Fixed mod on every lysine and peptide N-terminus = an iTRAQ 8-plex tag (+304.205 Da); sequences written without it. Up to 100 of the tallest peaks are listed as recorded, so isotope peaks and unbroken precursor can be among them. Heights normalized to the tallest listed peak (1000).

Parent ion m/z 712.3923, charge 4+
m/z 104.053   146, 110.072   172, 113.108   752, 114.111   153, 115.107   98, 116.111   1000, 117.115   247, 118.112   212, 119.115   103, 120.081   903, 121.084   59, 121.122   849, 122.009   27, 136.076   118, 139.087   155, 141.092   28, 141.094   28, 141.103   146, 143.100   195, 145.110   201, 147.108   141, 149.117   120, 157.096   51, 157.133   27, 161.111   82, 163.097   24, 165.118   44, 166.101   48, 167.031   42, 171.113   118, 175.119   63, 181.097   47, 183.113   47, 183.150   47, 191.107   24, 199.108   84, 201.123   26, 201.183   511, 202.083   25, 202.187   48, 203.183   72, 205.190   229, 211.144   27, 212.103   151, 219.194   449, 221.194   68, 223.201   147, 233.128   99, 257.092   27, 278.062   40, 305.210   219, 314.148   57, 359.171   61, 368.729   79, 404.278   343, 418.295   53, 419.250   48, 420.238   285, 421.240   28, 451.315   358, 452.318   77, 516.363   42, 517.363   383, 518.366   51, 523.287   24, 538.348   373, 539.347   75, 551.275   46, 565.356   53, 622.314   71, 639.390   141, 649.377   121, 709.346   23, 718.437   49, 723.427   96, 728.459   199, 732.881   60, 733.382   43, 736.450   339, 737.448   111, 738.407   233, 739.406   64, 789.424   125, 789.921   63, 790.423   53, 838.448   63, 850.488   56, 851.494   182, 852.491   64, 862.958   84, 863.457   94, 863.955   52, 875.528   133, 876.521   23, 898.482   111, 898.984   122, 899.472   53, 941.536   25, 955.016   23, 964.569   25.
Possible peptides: {"DMASFNQRPIIFALSNPTSK selected as M+1": "probable"}
Mods: only the fixed ones
Calculated monoisotopic mass: 2844.5418 Da
Share of listed intensity explained: 50%
Backbone bonds with an ion: 14 of 19
Measured neutral mass: 2845.540 Da (M+1 peak)
Annotated peaks:
* 451.32 = y1
* 538.35 = y2
* 639.39 = y3
* 736.45 = y4
* 368.73 = y4(2+)
* 850.49 = y5
* 420.24 = b1
* 551.28 = b2
* 622.31 = b3
* 709.35 = b4
* 732.88 = b10(2+)
* 789.42 = b11(2+)
* 862.96 = b12(2+)
* 898.48 = b13(2+)
* 955.02 = b14(2+)
* 718.44 = y4-18
* 523.29 = a2
* 104.05 = Imm-M
* 305.21 = intact tag
* 113.11 = reporter
* 114.11 = reporter
* 115.11 = reporter
* 116.11 = reporter
* 117.12 = reporter
* 118.11 = reporter
* 119.12 = reporter
* 121.12 = reporter
* 421.24 = b1 iso1
* 452.32 = y1 iso1
* 539.35 = y2 iso1
* 733.38 = b10(2+) iso1
* 737.45 = y4 iso1
* 789.92 = b11(2+) iso1
* 790.42 = b11(2+) iso2
* 851.49 = y5 iso1
* 852.49 = y5 iso2
* 863.46 = b12(2+) iso1
* 863.96 = b12(2+) iso2
* 898.98 = b13(2+) iso1

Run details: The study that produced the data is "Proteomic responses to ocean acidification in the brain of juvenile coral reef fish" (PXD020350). The origin of the sample is Acanthochromis polyacanthus. Recorded for this sample: material: whole brain; time: juvenile, 5 weeks old; extract: protein, tryptic peptides, SCX fractionated; mixed channels: control and elevated CO2 (short-term, long-term, inter-generational) for sensitive and tolerant parental phenotypes. The peptides come from proteins digested with trypsin. MS/MS acquired on Q Exactive HF.